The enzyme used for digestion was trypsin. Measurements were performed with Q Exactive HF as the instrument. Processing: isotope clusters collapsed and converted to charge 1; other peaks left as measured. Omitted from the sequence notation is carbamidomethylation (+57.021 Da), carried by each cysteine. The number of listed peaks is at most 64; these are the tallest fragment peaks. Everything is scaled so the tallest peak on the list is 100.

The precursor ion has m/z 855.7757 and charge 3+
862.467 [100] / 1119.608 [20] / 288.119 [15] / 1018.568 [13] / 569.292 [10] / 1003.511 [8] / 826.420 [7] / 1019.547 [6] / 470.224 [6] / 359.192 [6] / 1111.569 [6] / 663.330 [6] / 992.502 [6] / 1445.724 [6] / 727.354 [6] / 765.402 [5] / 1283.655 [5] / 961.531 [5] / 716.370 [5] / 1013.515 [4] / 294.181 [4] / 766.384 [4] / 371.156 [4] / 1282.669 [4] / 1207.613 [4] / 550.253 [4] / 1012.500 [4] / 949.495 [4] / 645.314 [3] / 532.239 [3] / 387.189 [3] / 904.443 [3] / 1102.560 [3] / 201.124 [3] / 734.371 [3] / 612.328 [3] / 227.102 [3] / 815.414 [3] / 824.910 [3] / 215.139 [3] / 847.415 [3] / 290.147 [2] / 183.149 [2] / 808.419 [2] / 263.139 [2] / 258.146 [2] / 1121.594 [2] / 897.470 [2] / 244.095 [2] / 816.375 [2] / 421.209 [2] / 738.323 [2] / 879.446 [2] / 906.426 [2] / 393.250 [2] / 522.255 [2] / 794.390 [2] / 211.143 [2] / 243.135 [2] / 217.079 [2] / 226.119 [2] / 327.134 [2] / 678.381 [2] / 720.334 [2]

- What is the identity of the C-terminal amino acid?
  Lysine, i.e. K.

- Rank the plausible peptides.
  TADVYITGTVVYYTGVPSGEVVFK (confidence 99%)

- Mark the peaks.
  201.124 [internal TV]; 215.139 [internal IT]; 258.146 [internal GTV]; 263.139 [internal VY]; 288.119 [b3]; 294.181 [y2]; 327.134 [internal YY]; 359.192 [a4]; 371.156 [internal PSGE]; 387.189 [b4]; 393.250 [y3]; 421.209 [internal YTGV]; 470.224 [internal PSGEV]; 522.255 [a5]; 532.239 [b5-H2O]; 550.253 [b5]; 569.292 [internal PSGEVV]; 645.314 [b6-H2O]; 663.330 [b6]; 678.381 [y6]; 765.402 [y7]; 862.467 [y8]; 904.443 [b9-H2O]; 961.531 [y9]; 1003.511 [b10-H2O]; 1018.568 [y10]; 1102.560 [b11-H2O]; 1119.608 [y11]; 1282.669 [y12]; 1283.655 [b12]; 1445.724 [y13]

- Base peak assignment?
  You are looking at y8 at m/z 862.467, which corresponds to the last 8 residues (PSGEVVFK), charge 1+.

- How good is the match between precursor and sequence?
  A theoretical m/z of 855.7756 puts the error at +0.1 ppm.

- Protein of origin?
  protein-glutamine gamma-glutamyltransferase (f13a1b, Q08CA3), residues 563 to 586.